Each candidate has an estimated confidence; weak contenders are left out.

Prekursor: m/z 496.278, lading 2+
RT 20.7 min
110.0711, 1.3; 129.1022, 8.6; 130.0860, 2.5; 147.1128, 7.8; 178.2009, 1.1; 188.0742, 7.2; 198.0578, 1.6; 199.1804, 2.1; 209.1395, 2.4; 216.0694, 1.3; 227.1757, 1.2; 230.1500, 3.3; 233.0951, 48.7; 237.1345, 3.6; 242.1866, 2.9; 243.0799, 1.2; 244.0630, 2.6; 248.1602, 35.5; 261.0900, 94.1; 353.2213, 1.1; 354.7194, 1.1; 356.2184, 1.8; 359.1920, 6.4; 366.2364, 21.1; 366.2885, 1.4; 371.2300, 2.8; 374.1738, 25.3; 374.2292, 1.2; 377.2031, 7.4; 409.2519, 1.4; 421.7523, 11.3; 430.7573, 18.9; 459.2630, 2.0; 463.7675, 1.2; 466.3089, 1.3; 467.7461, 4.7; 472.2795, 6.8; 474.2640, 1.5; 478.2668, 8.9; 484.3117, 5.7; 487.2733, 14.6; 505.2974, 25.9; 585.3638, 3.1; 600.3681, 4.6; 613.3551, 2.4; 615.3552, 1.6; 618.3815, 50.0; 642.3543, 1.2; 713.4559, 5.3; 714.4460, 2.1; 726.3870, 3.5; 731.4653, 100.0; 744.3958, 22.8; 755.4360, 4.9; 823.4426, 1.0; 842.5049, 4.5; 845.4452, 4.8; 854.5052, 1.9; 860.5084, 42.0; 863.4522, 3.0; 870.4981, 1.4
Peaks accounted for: 147.11 -> y1 +K, 248.16 -> y2 +T, 377.20 -> y3 +E, 505.30 -> y4 +K, 618.38 -> y5 +I, 731.47 -> y6 +I, 366.24 -> y6 2+, 860.51 -> y7 +E, 430.76 -> y7 2+, 261.09 -> b2 +ME, 374.17 -> b3 +I, 615.36 -> b5 +IK, 744.40 -> b6 +E, 845.45 -> b7 +T, 129.10 -> y1-H2O, 130.09 -> y1-NH3, 230.15 -> y2-H2O, 359.19 -> y3-H2O, 600.37 -> y5-H2O, 713.46 -> y6-H2O, 714.45 -> y6-NH3, 842.50 -> y7-H2O, 421.75 -> y7-H2O 2+, 243.08 -> b2-H2O, 726.39 -> b6-H2O, 233.10 -> a2, 487.27 -> parent-H2O 2+, 199.18 -> int II-CO, 227.18 -> int II, 242.19 -> int IK, 356.22 -> int EII, 371.23 -> int IKE, 472.28 -> int IKET, 484.31 -> int EIIK
Candidate sequences:
- MEIIKETK 0.99
Modifications: none
Monoisotopic mass: 990.5420 Da
Bonds covered: 7 of 7
Order taken from the database: none

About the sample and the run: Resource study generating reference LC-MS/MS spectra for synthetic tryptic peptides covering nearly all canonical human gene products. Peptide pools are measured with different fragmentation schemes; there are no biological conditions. Sample conditions: run type: standard. Tandem mass spectra were obtained by HCD. The peptides are synthetic standards.